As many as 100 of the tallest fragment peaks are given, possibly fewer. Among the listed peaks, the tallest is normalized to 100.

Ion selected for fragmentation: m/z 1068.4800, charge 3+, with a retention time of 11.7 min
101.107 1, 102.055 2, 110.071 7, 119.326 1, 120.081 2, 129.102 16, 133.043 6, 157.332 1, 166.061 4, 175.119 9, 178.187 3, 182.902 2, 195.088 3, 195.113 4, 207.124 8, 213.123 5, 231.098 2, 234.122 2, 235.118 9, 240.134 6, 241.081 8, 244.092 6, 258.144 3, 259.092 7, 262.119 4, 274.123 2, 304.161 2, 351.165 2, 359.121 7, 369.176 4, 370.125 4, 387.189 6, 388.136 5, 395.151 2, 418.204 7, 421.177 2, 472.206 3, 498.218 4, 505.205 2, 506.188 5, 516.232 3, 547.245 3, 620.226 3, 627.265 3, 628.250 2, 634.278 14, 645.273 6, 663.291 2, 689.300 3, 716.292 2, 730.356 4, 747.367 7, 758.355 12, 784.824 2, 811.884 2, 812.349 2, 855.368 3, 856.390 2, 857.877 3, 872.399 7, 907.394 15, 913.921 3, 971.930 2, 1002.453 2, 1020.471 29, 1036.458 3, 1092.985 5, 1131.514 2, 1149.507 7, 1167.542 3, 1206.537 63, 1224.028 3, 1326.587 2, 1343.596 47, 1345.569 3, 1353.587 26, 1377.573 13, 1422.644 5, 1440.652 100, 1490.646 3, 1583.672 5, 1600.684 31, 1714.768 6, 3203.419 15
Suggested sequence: KEEEELNFNEDILC[+57.0215]PHGELC[+57.0215]ISENER [very strong, 99%]
Chemical formula: C133H207N37O51S2
Precursor error: -0.0 ppm
Matched intensity: 85%
Backbone bonds with an ion: 22 of 25
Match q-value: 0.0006
Residues the ladder does not order: K1-E2, N9-D11
Ion assignments: y12 at 1440.65, y10 at 1206.54, y11 at 1343.60, y13 at 1600.68, y8 at 1020.47, precursor at 3203.42, y7 at 907.39, y5 at 634.28, b11 at 1377.57, b6 at 758.36, int PH at 235.12, y1 at 175.12, int EE-H2O at 241.08, int PH-CO at 207.12, y3 at 418.20, y9 at 1149.51, y6 at 747.37, int EE at 259.09, b7 at 872.40, int NED at 359.12, Imm-H at 110.07, b5 at 645.27, b2-H2O at 240.13, int NE at 244.09, Imm-C(cam) at 133.04, b3 at 387.19, y12-H2O at 1422.64, int EEE at 388.14, y13-NH3 at 1583.67, y18++ at 1092.99, int FNED at 506.19, a6 at 730.36, int EEE-H2O at 370.13, b3-H2O at 369.18, b4-H2O at 498.22, int NF at 262.12, b2 at 258.14, b5-H2O at 627.27, int NEDI at 472.21, y15++ at 913.92, y4 at 547.25, b12 at 1490.65, b7-NH3 at 855.37, int HG at 195.09, b11++ at 689.30, b4 at 516.23, int NFNE at 505.21, y9-H2O at 1131.51, y11-H2O++ at 663.29, b8-NH3 at 1002.45, y2 at 304.16, int NF-CO at 234.12, int EE-CO at 231.10, Imm-E at 102.06, y11-NH3 at 1326.59, int C[+57.0215]PH at 395.15, Imm-F at 120.08, b5-NH3 at 628.25, y4++ at 274.12, a1 at 101.11

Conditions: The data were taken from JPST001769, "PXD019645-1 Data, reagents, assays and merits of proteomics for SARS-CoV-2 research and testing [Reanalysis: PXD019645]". The protein sample was treated with trypsin for digestion. The peptides were measured on Orbitrap Fusion Lumos.